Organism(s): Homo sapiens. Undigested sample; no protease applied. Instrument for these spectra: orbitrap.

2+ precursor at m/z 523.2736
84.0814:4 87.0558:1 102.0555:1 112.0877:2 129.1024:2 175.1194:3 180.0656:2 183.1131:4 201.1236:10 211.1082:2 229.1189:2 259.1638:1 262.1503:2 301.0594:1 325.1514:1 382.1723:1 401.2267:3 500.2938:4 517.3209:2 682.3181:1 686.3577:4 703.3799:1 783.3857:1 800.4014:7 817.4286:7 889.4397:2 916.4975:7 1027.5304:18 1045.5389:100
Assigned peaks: 1045.5389 (precursor+) | 201.1236 (a2+) | 800.4014 (y7-NH3+) | 817.4286 (y7+) | 916.4975 (y8+) | 500.2938 (y4-NH3+) | 686.3577 (y6-NH3+) | 401.2267 (y3-NH3+) | 175.1194 (y1+) | 211.1082 (b2-H2O+) | 229.1189 (b2+) | 112.0877 (immonium R-NH3) | 262.1503 (y2+) | 517.3209 (y4+) | 259.1638 (y4++) | 703.3799 (y6+) | 102.0555 (a1+) | 325.1514 (b3-H2O+) | 382.1723 (b4-H2O+) | 87.0558 (immonium N)
Suggested sequence: EVNGEVRSR (99%)
Molecular formula: C41H72N16O16 | Calculated mass: 1044.5312 Da | Bond coverage: 6 of 8 | Source protein: Golgin subfamily A member 3 (GOLGA3, Q08378) | Residues: 378-386 | Precursor neutral mass: 1044.533 Da | Stretches of unproven order: G4-E5, V6-R7